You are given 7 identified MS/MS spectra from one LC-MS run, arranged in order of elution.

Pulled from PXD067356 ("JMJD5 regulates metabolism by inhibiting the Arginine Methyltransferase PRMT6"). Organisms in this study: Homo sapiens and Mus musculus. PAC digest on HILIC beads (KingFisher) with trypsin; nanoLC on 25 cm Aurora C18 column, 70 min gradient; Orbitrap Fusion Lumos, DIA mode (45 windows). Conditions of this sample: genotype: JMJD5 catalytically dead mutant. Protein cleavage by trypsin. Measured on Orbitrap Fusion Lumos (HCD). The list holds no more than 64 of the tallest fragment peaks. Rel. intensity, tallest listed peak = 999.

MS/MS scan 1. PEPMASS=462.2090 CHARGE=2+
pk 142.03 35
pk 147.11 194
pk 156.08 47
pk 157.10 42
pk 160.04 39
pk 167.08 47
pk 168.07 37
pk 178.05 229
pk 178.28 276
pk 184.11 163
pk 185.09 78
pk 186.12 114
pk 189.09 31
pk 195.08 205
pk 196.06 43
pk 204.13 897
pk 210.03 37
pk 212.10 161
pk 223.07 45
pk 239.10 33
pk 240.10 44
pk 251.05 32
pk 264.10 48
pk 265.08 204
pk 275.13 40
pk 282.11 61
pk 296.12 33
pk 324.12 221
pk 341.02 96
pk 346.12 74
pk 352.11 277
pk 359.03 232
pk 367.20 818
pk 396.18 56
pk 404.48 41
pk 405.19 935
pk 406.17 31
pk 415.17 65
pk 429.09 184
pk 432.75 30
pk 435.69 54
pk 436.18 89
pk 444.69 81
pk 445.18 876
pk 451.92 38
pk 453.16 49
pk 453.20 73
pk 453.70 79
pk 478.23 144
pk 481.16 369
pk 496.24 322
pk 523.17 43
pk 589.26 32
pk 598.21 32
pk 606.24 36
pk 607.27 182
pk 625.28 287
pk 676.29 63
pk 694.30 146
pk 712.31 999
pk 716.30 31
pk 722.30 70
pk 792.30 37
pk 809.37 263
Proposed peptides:
- NPSEEYGK (near certain, 99%)
Calculated monoisotopic mass: 922.4032 Da
Precursor neutral mass: 922.403 Da
Ions assigned: y1 +K (147.11); y2 +G (204.13); y3 +Y (367.20); y4 +E (496.24); y5 +E (625.28); y6 +S (712.31); y7 +P (809.37); y7(2+) (405.19); b2 +NP (212.10); y2-H2O (186.12); y4-H2O (478.23); y5-H2O (607.27); y6-H2O (694.30); y7-H2O(2+) (396.18); b2-NH3 (195.08); b3-NH3 (282.11); a2 (184.11); parent-H2O(2+) (453.20); parent-NH3(2+) (453.70); int. PS-CO (157.10); int. PS-H2O (167.08); int. PS (185.09); int. SEE (346.12); int. PSEEY (606.24)

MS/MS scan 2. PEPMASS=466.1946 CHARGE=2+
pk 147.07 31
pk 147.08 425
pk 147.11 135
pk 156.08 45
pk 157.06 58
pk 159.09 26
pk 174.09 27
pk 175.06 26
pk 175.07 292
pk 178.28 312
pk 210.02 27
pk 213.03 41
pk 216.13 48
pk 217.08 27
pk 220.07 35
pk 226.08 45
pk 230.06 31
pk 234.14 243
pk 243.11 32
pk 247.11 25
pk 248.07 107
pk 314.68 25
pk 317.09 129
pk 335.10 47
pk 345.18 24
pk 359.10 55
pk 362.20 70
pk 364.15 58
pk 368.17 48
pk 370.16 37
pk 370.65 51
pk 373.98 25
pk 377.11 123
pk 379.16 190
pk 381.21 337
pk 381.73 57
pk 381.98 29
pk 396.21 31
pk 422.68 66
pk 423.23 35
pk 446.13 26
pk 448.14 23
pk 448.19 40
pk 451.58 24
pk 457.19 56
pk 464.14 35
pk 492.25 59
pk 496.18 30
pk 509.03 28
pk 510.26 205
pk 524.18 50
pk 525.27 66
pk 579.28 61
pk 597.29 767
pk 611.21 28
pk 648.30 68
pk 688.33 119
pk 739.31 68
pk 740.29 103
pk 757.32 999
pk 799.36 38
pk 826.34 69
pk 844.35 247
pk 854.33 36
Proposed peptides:
- SSC[Carbamidomethyl]SEFSK (near certain, 99%)
Calculated monoisotopic mass: 930.3753 Da
Precursor neutral mass: 930.375 Da
Ions assigned: y1 +K (147.11); y2 +S (234.14); y3 +F (381.21); y4 +E (510.26); y5 +S (597.29); y6 +C[Carbamidomethyl] (757.32); y6(2+) (379.16); y7 +S (844.35); y7(2+) (422.68); b2 +SS (175.07); b3 +C[Carbamidomethyl] (335.10); y2-H2O (216.13); y4-H2O (492.25); y5-H2O (579.28); y6-H2O (739.31); y6-NH3 (740.29); y6-H2O(2+) (370.16); y6-NH3(2+) (370.65); y7-H2O (826.34); b2-H2O (157.06); b3-H2O (317.09); a2 (147.08); parent-H2O(2+) (457.19); int. SE (217.08); int. SC[Carbamidomethyl]-CO (220.07); int. SC[Carbamidomethyl]-H2O (230.06); int. SC[Carbamidomethyl] (248.07); int. C[Carbamidomethyl]SE-H2O (359.10); int. SEF (364.15); int. C[Carbamidomethyl]SE (377.11); int. SC[Carbamidomethyl]SE (464.14); int. C[Carbamidomethyl]SEF (524.18)

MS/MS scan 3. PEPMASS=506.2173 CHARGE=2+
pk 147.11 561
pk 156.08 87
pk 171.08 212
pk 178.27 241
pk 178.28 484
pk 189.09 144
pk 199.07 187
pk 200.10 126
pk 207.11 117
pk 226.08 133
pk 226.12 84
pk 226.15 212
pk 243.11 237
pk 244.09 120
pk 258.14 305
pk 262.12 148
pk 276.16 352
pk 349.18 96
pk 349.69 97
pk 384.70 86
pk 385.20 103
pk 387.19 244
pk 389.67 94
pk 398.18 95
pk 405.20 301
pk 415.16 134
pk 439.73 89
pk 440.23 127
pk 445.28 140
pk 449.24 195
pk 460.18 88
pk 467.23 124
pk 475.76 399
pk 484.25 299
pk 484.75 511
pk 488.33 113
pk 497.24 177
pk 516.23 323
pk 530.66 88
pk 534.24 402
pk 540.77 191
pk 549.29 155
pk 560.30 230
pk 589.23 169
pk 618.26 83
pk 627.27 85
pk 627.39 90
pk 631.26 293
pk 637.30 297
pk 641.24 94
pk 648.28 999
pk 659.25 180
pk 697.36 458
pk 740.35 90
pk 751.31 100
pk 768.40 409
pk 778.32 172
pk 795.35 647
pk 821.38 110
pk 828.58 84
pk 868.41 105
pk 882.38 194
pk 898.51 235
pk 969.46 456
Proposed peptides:
- ESFNEEEK (near certain, 99%)
Calculated monoisotopic mass: 1010.4193 Da
Precursor neutral mass: 1010.420 Da
Ions assigned: y1 +K (147.11); y2 +E (276.16); y3 +E (405.20); y4 +E (534.24); y5 +N (648.28); y6 +F (795.35); y6(2+) (398.18); y7 +S (882.38); y2-H2O (258.14); y3-H2O (387.19); y4-H2O (516.23); y5-NH3 (631.26); y6-NH3 (778.32); y6-NH3(2+) (389.67); b2-H2O (199.07); b4-H2O (460.18); b5-H2O (589.23); a2 (189.09)

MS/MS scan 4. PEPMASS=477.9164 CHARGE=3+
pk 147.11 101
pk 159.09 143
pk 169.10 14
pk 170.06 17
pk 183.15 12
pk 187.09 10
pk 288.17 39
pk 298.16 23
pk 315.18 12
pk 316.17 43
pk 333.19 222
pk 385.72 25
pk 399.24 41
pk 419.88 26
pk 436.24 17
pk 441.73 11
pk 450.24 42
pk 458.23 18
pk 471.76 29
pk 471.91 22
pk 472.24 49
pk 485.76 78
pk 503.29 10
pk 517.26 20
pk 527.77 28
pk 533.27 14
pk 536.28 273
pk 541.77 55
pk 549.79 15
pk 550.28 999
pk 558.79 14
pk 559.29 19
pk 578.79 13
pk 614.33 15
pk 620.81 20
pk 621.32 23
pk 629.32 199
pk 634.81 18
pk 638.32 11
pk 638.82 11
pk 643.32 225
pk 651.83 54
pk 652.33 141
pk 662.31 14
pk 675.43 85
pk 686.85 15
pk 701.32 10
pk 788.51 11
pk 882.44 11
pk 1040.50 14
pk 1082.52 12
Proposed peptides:
- RLESQREAEWK (near certain, 99%)
Calculated monoisotopic mass: 1430.7266 Da
Precursor neutral mass: 1430.727 Da
Ions assigned: y1 +K (147.11); y2 +W (333.19); y4 +AE (533.27); y5 +E (662.31); y8(2+) +SQR (517.26); y10(2+) +LE (638.32); b3 +RLE (399.24); b5 +SQ (614.33); b6(2+) +R (385.72); b7(2+) +E (450.24); b8(2+) +A (485.76); b9(2+) +E (550.28); b10(2+) +W (643.32); y2-H2O (315.18); y2-NH3 (316.17); y10-H2O(2+) (629.32); b7-NH3 (882.44); b7-NH3(2+) (441.73); b9-NH3 (1082.52); b9-NH3(2+) (541.77); b10-NH3(2+) (634.81); parent-H2O(3+) (471.91); parent-NH3(3+) (472.24); Imm-W (159.09); y10(2+)+i (638.82)

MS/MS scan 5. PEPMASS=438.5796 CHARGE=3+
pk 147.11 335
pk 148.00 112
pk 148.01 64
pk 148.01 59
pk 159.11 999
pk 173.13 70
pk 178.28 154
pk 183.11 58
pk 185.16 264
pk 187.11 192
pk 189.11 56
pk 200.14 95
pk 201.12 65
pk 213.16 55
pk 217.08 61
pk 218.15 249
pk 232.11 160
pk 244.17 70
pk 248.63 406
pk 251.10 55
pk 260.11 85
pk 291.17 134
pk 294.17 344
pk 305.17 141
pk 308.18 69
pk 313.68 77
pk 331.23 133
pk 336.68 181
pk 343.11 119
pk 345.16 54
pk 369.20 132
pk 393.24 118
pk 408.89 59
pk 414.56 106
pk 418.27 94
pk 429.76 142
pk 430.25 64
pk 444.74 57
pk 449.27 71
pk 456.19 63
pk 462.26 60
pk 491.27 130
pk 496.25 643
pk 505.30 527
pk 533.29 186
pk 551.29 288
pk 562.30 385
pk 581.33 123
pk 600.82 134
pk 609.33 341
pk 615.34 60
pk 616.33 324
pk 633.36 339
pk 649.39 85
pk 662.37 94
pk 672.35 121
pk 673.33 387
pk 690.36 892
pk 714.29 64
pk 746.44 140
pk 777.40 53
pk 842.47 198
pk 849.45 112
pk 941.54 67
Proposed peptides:
- IVC[Carbamidomethyl]VSHETIKK (very likely, 90%)
Calculated monoisotopic mass: 1312.7173 Da
Precursor neutral mass: 1312.717 Da
Ions assigned: y1 +K (147.11); y7 (842.47); y8 +V (941.54); y9(2+) +C[Carbamidomethyl] (551.29); y10(2+) +V (600.82); b2 +IV (213.16); a2 (185.16)

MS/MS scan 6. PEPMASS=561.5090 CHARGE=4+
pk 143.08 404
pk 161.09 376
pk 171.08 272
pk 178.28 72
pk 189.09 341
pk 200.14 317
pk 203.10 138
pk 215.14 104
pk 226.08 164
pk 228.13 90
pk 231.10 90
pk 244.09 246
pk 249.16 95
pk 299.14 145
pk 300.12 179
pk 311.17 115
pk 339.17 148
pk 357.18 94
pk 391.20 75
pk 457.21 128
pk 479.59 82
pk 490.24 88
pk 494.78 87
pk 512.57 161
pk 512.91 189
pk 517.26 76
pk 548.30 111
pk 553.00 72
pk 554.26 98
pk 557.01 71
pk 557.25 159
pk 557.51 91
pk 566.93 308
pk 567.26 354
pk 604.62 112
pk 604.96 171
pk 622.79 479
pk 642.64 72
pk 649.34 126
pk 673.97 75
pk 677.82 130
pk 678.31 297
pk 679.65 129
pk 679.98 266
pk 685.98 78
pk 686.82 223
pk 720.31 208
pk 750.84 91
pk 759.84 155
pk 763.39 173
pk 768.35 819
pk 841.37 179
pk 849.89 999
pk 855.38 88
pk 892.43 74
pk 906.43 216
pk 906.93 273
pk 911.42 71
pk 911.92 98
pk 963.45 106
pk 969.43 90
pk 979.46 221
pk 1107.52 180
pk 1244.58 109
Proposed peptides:
- STENLYYQHQSENTMRNK (near certain, 99%)
Calculated monoisotopic mass: 2242.0073 Da
Precursor neutral mass: 2242.007 Da
Ions assigned: y4 (548.30); y5 +T (649.34); y6 +N (763.39); y7 +E (892.43); y8 +S (979.46); y8(2+) (490.24); y9 +Q (1107.52); y9(2+) (554.26); y10 +H (1244.58); y10(2+) (622.79); y11(2+) +Q (686.82); y12(2+) +Y (768.35); y12(3+) (512.57); y13(2+) +Y (849.89); y13(3+) (566.93); y14(2+) +L (906.43); y14(3+) (604.62); y15(2+) +N (963.45); y15(3+) (642.64); b2 +ST (189.09); y11-H2O(2+) (677.82); y11-NH3(2+) (678.31); y12-NH3(2+) (759.84); y13-NH3(2+) (841.37); b2-H2O (171.08); b3-H2O (300.12); a2 (161.09); parent-H2O(4+) (557.01); parent-NH3(4+) (557.25); int. NL-CO (200.14); int. TE-CO (203.10); int. EN-H2O (226.08); int. NL (228.13); int. TE (231.10); int. EN (244.09); int. ENL-H2O (339.17); int. ENL (357.18); int. NLY (391.20); y12(3+)+i (512.91); parent-NH3(4+)+i (557.51); y13(3+)+i (567.26); y14(3+)+i (604.96); y14(2+)+i (906.93)

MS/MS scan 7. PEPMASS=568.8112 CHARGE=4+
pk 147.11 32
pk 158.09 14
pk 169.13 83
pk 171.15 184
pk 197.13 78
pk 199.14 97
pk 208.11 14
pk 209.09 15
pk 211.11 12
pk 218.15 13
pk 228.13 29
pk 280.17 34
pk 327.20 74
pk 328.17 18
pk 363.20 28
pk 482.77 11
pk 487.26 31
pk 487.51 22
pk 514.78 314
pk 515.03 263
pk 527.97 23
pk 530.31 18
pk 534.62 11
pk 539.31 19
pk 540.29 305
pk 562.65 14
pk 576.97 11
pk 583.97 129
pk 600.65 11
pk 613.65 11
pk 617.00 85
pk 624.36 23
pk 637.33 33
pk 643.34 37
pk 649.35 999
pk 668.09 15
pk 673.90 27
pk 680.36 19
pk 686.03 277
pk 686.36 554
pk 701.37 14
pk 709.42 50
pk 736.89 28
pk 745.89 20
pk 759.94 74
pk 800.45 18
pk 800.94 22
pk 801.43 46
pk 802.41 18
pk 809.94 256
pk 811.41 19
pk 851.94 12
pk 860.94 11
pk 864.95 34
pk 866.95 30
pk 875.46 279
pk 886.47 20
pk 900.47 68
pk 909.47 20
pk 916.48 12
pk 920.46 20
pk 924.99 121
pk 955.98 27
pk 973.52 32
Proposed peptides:
- VVQPVMPTSLRMTRSATQAAK (very likely, 90%)
Calculated monoisotopic mass: 2271.2191 Da
Precursor neutral mass: 2271.216 Da
Ions assigned: y1 +K (147.11); y2 +A (218.15); y15(2+) (809.94); y15(3+) (540.29); y16(2+) +M (875.46); y16(3+) (583.97); y17(2+) +V (924.99); y17(3+) (617.00); y18(2+) +P (973.52); y18(3+) (649.35); y18(4+) (487.26); b2 +VV (199.14); b3 +Q (327.20); y9-NH3 (916.48); y15-NH3(2+) (801.43); y16-NH3(2+) (866.95); a2 (171.15); int. PV-CO (169.13); int. PV (197.13); int. VQ (228.13); int. PVM (328.17); int. PTSLRM (686.36); y18(4+)+i (487.51)